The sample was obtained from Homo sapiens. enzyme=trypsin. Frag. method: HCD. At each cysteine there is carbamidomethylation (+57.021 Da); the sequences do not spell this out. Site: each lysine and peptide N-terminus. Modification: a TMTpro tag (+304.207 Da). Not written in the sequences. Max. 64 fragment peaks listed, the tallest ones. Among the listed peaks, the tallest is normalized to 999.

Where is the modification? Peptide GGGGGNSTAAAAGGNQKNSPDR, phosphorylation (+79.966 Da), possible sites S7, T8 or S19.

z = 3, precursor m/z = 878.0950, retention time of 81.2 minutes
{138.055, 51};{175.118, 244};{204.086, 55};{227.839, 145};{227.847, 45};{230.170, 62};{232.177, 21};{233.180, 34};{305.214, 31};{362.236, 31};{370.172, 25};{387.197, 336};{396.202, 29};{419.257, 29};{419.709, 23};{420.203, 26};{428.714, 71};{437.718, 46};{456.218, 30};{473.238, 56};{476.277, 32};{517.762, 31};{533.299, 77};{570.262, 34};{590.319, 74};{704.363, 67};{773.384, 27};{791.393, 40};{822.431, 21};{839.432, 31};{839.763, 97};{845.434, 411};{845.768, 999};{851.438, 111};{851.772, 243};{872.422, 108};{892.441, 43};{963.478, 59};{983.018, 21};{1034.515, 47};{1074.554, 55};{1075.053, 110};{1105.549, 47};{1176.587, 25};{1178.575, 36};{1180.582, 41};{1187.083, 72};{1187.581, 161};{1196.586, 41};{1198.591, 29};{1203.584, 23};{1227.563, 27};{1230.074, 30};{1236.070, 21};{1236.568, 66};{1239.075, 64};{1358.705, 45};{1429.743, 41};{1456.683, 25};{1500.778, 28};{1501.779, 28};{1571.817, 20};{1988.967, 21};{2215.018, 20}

Modified at S19: GGGGGNSTAAAAGGNQKNS(ph)PDR. When tested against b9 at 963.478, b10 at 1034.515 and b11 at 1105.549, the placement at S19 holds and the placement at T8 does not. The signal assigned to b9 at 963.478, b10 at 1034.515 and b11 at 1105.549 is compatible with S19 and not with S7.

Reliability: 0.99
Labelled peaks:
y1	175.118
intact tag	305.214
b1	362.236
y3-NH3	370.172
y3	387.197
b2	419.257
y4-H3PO4	456.218
b3	476.277
b4	533.299
y5-H3PO4	570.262
b5	590.319
b6	704.363
b7-H2O	773.384
b7	791.393
p-H3PO4^3	845.434
p-H3PO4^3 isotope	845.768
p-NH3^3	872.422
b8	892.441
b9	963.478
b17^2	983.018
b10	1034.515
b19-H3PO4^2	1074.554
b19-H3PO4^2 isotope	1075.053
b11	1105.549
b12	1176.587
b21-H3PO4^2	1180.582
y10-H3PO4	1358.705
y11-H3PO4	1429.743
y10	1456.683
y12-H3PO4	1500.778
y12-H3PO4 isotope	1501.779
y13-H3PO4	1571.817